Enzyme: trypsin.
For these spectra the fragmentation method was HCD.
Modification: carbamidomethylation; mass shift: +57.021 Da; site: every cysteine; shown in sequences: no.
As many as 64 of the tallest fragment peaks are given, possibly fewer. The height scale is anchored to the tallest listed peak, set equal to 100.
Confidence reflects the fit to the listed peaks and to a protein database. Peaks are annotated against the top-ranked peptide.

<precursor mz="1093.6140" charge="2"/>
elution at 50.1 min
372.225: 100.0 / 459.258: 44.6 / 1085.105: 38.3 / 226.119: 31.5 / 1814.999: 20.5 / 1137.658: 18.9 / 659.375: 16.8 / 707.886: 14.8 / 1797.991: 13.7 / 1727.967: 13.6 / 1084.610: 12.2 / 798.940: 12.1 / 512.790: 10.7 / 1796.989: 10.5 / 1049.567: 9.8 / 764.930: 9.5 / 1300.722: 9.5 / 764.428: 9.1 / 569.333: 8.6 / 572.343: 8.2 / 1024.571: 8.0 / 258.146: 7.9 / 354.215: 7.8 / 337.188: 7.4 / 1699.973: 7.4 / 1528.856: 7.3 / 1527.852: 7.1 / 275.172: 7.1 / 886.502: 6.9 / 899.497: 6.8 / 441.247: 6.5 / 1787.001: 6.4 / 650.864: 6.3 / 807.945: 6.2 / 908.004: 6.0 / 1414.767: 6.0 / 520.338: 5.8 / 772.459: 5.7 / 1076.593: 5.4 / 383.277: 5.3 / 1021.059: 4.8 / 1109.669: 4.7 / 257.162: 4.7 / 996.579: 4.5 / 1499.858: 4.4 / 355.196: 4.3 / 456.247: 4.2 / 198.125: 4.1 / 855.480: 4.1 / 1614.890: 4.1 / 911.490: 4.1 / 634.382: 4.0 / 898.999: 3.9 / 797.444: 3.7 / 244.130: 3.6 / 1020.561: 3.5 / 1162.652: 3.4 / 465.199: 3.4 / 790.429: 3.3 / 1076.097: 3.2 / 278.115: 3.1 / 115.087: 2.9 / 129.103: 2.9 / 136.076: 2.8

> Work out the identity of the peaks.
129.103 -> y1-H2O+, 136.076 -> imm. Y, 198.125 -> internal PQ-CO, 226.119 -> internal PQ, 257.162 -> y2-H2O+, 258.146 -> y2-NH3+, 275.172 -> y2+, 278.115 -> internal NY, 354.215 -> y3-H2O+, 355.196 -> y3-NH3+, 372.225 -> y3+, 383.277 -> b3+, 441.247 -> y4-H2O+, 459.258 -> y4+, 520.338 -> b4+, 569.333 -> b9++, 572.343 -> y5+, 634.382 -> b5+, 650.864 -> b10++, 659.375 -> y6+, 707.886 -> b11++, 764.428 -> b12++, 764.930 -> b12++ M+1, 772.459 -> y7+, 797.444 -> b6+, 798.940 -> b13-H2O++, 807.945 -> b13++, 855.480 -> b14-H2O++, 886.502 -> y8+, 898.999 -> b15-H2O++, 899.497 -> b15-NH3++, 908.004 -> b15++, 911.490 -> b7+, 996.579 -> a8+, 1020.561 -> b17++, 1021.059 -> b17++ M+1, 1024.571 -> b8+, 1049.567 -> y9+, 1084.610 -> parent-H2O++, 1085.105 -> parent-NH3++, 1109.669 -> a9+, 1137.658 -> b9+, 1162.652 -> y10+, 1300.722 -> b10+, 1414.767 -> b11+, 1499.858 -> a12+, 1527.852 -> b12+, 1528.856 -> b12+ M+1, 1614.890 -> b13+, 1699.973 -> a14+, 1727.967 -> b14+, 1787.001 -> a15+, 1796.989 -> b15-H2O+, 1797.991 -> b15-H2O+ M+1, 1814.999 -> b15+

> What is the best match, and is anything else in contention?
RLIHNYNLIYNLSLSPQK
Chance of being right: 99%

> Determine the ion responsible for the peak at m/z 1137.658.
That peak, m/z 1137.658, is b9+: the first 9 residues (RLIHNYNLI), charge 1+.

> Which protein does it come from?
Uncharacterized protein C1orf87 (C1orf87, Q8N0U7), residues 503 to 520.